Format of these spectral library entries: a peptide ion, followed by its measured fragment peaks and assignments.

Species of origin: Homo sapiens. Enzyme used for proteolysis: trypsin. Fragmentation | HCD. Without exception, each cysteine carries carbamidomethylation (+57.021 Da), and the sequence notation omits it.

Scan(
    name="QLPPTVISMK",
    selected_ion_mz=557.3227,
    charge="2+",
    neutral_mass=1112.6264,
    mz=[110.0719,120.0809,129.0661,129.1023,130.0865,141.0659,147.1127,169.1336,182.1289,183.1126,183.1493,196.1444,197.1285,199.1076,200.1394,201.1226,211.1440,214.1550,224.1398,225.1230,226.1542,228.1339,242.1502,244.1653,247.1114,278.1513,296.1580,298.1750,365.1847,381.1786,388.2228,395.2311,396.2190,412.7466,430.2654,436.7489,444.7471,478.2690,480.3168,482.7455,494.2632,508.3142,544.3082,548.2940,577.3401,595.3477,650.3842,678.3873,686.3568,694.3824,724.3263,726.3843,727.4260,744.3937,757.4047,758.3638,773.3790,775.4393,791.4323,852.4191,854.4776,872.4904,886.4606,896.4788],
    I=[6,8,5,21,6,5,11,5,5,8,5,33,33,4,13,5,4,47,19,5,4,6,11,11,2,6,7,7,10,4,15,8,8,10,4,63,27,7,2,4,2,14,7,14,10,8,2,8,3,4,4,5,6,7,5,6,11,34,11,2,5,100,11,5],
    label=["","","","y1-H2O","y1-NH3","","y1","","","internal TV-H2O","internal LP-CO","","","internal PT","","internal TV","internal LP","a2","b2-H2O","b2-NH3","","","b2","","","y2","internal PPT","internal PTV","y3","","y7²⁺","internal PPTV","","","","y8²⁺","","y4","","","","internal PPTVI","","","y5","internal PPTVIS","","y6","","","","","","","","","","y7","","","y8-H2O","y8","",""]
)
How sure: 99%